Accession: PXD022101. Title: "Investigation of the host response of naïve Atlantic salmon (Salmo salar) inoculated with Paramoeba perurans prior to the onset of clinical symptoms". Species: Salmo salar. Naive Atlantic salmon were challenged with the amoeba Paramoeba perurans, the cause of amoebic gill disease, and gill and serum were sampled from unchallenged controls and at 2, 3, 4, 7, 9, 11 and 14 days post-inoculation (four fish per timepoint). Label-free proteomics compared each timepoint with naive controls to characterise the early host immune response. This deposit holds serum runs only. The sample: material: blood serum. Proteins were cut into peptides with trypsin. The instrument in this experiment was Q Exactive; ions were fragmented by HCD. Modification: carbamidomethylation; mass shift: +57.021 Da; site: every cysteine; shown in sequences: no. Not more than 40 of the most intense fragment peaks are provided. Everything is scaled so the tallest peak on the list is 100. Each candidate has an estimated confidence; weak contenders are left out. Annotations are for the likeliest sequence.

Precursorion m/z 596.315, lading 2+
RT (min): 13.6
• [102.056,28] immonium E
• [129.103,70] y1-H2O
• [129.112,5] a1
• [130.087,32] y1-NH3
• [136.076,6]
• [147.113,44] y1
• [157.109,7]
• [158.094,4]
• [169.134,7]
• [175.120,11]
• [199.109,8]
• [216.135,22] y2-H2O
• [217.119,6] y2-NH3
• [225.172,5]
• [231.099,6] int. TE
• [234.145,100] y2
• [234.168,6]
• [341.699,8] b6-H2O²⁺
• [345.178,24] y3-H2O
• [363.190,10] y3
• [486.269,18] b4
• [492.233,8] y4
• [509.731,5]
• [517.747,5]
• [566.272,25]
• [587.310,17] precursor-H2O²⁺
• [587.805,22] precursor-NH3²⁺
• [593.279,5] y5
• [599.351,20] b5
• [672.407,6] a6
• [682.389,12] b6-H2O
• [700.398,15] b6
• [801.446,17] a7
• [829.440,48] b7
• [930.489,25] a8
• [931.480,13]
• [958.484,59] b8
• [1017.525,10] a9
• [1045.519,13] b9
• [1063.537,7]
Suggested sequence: RISELTEESK
Estimated probability: 99%
Modifications: none | Theoretical neutral mass: 1190.6143 Da | Cleavages seen: 6 of 9 | Precursor neutral mass: 1190.615 Da